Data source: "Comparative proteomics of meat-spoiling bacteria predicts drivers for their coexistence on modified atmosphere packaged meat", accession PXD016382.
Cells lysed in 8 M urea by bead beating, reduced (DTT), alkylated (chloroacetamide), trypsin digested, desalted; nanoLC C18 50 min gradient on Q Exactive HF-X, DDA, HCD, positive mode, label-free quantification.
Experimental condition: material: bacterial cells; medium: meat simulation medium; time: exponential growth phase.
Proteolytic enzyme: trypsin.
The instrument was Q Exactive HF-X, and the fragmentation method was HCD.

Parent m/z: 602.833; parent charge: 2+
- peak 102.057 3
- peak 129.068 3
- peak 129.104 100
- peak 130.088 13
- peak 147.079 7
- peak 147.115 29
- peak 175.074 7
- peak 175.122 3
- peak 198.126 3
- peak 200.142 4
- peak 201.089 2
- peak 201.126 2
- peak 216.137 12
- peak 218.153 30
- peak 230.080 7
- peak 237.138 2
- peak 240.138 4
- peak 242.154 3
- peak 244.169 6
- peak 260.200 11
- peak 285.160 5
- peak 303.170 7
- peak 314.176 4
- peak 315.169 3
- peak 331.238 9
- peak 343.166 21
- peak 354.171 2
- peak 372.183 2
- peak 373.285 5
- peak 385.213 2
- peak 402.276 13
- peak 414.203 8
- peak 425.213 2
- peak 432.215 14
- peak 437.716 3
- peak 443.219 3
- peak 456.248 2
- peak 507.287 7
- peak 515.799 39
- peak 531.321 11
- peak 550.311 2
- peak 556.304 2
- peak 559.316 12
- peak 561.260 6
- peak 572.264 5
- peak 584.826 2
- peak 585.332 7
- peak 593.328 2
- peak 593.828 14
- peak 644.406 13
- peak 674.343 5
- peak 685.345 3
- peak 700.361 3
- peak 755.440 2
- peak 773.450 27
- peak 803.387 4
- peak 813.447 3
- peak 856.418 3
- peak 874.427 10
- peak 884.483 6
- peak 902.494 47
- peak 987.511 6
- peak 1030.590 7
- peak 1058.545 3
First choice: SSKEEIEALAK
Posterior probability: 99%
Mods: none; Formula: C51H89N13O20; Monoisotopic mass: 1203.6347 Da; Intensity explained: 83%; Bond coverage: 10 of 10; Neutral mass: 1203.651 Da; Peptide ends: one end was not made by the enzyme
Explained peaks:
y1-H2O	129.104
y8	902.494
y9++	515.799
y2	218.153
y1	147.115
y7	773.450
precursor-H2O++	593.828
b4	432.215
y4	402.276
y6	644.406
y1-NH3	130.088
internal SK	216.137
y10++	559.316
y5	531.321
b8	874.427
y3	331.238
b4-H2O	414.203
a2	147.079
b3	303.170
y9	1030.590
y9-NH3++	507.287
b2	175.074
b5	561.260
y8-H2O	884.483
b9	987.511
b3-H2O	285.160
b6	674.343
y2-H2O	200.142
b7	803.387
internal IEA	314.176
b10	1058.545
internal EIEA	443.219
imm. E	102.057
b8++	437.716
internal SK-H2O	198.126
b8-H2O	856.418
y7-H2O	755.440
y10-H2O++	550.311
internal EALA	385.213
internal EEI	372.183
y2-NH3	201.126
internal EA	201.089
internal EEI-H2O	354.171